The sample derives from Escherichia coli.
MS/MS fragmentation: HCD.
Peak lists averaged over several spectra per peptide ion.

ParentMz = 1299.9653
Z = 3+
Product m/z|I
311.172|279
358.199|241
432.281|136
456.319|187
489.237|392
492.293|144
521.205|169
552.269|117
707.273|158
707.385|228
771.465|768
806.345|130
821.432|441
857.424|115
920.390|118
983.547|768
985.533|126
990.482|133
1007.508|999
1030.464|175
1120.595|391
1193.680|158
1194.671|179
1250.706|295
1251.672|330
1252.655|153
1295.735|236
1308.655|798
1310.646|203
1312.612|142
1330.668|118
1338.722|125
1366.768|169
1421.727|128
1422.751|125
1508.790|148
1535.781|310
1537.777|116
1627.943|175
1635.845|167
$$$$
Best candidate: LTPYLDELGFN(deam)LVGYGC(cam)TTC(cam)IGN(deam)SGPLPDPIETAIK - toss-up, 60% or something unlisted - toss-up, 40%
Peak assignments:
y4	432.281
int. PYLD	489.237
int. PDPIE	552.269
y7	771.465
y9	983.547
y11	1193.680
y11 iso1	1194.671
y12	1250.706
y25-H2O 2+	1308.655